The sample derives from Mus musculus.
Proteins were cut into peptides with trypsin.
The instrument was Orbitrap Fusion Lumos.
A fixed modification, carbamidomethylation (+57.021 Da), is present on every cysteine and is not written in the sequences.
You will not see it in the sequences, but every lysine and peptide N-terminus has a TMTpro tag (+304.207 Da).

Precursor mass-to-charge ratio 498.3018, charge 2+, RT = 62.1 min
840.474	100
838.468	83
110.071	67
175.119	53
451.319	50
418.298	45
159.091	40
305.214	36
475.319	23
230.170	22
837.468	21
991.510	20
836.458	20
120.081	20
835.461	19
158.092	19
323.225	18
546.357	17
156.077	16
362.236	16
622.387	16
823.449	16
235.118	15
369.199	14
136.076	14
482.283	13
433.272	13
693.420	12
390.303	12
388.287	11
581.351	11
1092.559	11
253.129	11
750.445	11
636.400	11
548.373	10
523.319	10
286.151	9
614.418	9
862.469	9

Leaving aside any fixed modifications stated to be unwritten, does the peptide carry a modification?
None.

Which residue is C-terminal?
Arginine, symbol R.

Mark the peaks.
| m/z | ion |
|---|---|
| 175.119 | y1 |
| 305.214 | whole tag |
| 475.319 | b2 |
| 120.081 | imm F |
| 158.092 | y1-NH3 |
| 362.236 | b1 |
| 622.387 | b3 |
| 693.420 | b4 |
| 750.445 | b5 |
| 286.151 | y3-NH3 |

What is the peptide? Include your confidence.
* GIFAGAR | firm, 99%
Further peaks fit a co-eluting peptide: RNSAEETWMVIHGR/4 at m/z 498.26, with y3 369.199, y4 482.283, y5 581.351, b5 862.469, b6 991.510, b7 1092.559